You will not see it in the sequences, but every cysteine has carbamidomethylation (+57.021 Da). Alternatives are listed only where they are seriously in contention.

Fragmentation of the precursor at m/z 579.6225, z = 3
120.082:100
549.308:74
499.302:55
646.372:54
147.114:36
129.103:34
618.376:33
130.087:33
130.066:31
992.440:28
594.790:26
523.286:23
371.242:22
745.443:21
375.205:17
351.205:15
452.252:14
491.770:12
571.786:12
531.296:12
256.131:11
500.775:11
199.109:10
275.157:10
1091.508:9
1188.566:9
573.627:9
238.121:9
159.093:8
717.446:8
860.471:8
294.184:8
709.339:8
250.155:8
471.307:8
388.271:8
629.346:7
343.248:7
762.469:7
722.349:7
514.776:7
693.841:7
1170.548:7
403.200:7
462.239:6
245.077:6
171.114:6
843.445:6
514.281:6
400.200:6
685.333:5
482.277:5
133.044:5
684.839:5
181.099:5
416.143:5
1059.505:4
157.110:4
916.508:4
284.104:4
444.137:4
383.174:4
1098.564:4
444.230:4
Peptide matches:
1. RTIQFVD[Dehydrated]WCPTGFK: 30%
2. something unlisted: 70%
Fragment annotation: 120.08 = imm(F), 129.10 = y1-H2O, 130.09 = y1-NH3, 133.04 = imm(C(cam)), 147.11 = y1, 159.09 = imm(W), 171.11 = internal PT-CO, 181.10 = internal PT-H2O, 199.11 = internal PT, 238.12 = internal PTG-H2O, 250.16 = b4++, 256.13 = internal PTG, 275.16 = y5++, 284.10 = internal D[Dehydrated]W, 294.18 = y2, 343.25 = a3, 351.21 = y3, 371.24 = b3, 375.21 = internal QFV, 383.17 = internal VD[Dehydrated]W, 403.20 = internal PTGF, 444.14 = internal D[Dehydrated]WC, 452.25 = y4, 471.31 = a4, 482.28 = b4-NH3, 499.30 = b4, 514.78 = b8++, 531.30 = y5-H2O, 549.31 = y5, 573.63 = prec-H2O+++, 594.79 = b9++, 618.38 = a5, 629.35 = b5-NH3, 646.37 = b5, 684.84 = b11-H2O++, 685.33 = b11-NH3++, 693.84 = b11++, 709.34 = y6, 717.45 = a6, 722.35 = b12++, 745.44 = b6, 992.44 = y8, 1091.51 = y9, 1188.57 = b9

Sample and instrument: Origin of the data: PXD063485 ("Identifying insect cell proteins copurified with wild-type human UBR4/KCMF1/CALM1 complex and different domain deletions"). The sample derives from Trichoplusia ni. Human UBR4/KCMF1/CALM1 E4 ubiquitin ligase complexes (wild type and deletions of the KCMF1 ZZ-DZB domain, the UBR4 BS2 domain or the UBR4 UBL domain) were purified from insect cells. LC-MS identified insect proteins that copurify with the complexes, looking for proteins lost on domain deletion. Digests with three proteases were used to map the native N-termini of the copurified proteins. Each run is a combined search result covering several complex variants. The sample: strain: High Five cells; material: purified recombinant human UBR4/KCMF1/CALM1 complex with copurified insect proteins; extract: HisTrap affinity and size-exclusion purification. Protease: trypsin. Fragmentation by HCD; spectra measured on Orbitrap Exploris 480.